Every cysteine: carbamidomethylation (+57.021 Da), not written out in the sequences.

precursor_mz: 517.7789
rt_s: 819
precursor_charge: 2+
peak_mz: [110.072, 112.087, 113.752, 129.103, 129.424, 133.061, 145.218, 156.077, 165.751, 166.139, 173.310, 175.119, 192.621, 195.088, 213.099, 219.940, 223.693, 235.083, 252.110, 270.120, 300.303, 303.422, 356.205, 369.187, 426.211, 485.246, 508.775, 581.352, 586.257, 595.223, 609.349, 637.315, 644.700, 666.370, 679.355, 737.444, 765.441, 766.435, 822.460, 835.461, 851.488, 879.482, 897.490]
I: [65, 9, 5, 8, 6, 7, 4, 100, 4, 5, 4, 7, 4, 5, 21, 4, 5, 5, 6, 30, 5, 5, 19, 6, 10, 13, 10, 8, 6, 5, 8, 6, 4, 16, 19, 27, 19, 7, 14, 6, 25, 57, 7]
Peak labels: 156.077 -> y1; 213.099 -> y2; 270.120 -> y3; 369.187 -> y4; 426.211 -> y5; 679.355 -> y8; 835.461 -> y9; 356.205 -> b3; 609.349 -> b6; 666.370 -> b7; 765.441 -> b8; 822.460 -> b9; 879.482 -> b10; 195.088 -> y2-H2O; 252.110 -> y3-H2O; 581.352 -> a6; 737.444 -> a8; 851.488 -> a10; 508.775 -> precursor-H2O++; 110.072 -> imm(H); 112.087 -> imm(R-NH3)
Ranked matches:
#1 AQRPGVGVGGH 99%
Mods: none
Cleavages seen: 7 of 10
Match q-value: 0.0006
Neutral mass: 1033.543 Da
Specificity: one end was not made by the enzyme

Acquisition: Organisms in this study: Homo sapiens and Mycobacterium tuberculosis H37Rv. Conditions of this sample: material: exhaled breath condensate; extract: total protein, trypsin digest. For digestion, trypsin was used. The data come from Q Exactive HF-X.